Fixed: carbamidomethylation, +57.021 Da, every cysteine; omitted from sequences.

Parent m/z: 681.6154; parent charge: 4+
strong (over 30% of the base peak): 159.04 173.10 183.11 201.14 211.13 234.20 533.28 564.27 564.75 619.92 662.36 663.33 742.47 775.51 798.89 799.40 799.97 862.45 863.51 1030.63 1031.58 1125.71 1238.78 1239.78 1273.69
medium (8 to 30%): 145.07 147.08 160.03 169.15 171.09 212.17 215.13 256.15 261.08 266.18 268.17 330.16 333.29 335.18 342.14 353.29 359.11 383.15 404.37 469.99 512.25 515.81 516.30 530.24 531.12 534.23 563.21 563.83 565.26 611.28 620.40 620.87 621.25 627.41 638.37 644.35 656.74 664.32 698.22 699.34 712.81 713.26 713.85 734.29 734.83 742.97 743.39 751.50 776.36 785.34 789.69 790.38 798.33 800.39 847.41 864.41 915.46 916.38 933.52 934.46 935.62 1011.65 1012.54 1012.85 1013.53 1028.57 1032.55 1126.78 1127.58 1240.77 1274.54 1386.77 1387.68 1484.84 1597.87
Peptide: IPIGTLRPYLNWN[+0.9840]GPPASLEEAVSK
How sure: more likely than not
Lower-ranked matches: IPIGTLRPYLN[+0.9840]WNGPPASLEEAVSK (less likely)
Protein: Lactotransferrin (Ltf, P08071)
Location: 145-169
Taxon: Mus musculus
Annotated peaks under the best match: 147.08 -> y1; 159.04 -> imm W; 183.11 -> a2; 211.13 -> b2; 234.20 -> y2; 333.29 -> y3; 353.29 -> a4; 404.37 -> y4; 515.81 -> y10^2; 533.28 -> y5; 534.23 -> y5 M+1; 564.27 -> y11^2; 619.92 -> b11^2; 644.35 -> y6-H2O; 662.36 -> y6; 663.33 -> y6 M+1; 713.26 -> b12^2; 751.50 -> b7; 775.51 -> y7; 799.40 -> b14^2; 847.41 -> b15^2; 862.45 -> y8; 863.51 -> y8 M+1; 933.52 -> y9; 1011.65 -> b9; 1013.53 -> y10-NH3; 1030.63 -> y10; 1127.58 -> y11; 1238.78 -> b11

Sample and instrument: The sample was obtained from Mus musculus. Proteolysis: trypsin. The fragment scans are low resolution (about ±0.5 m/z).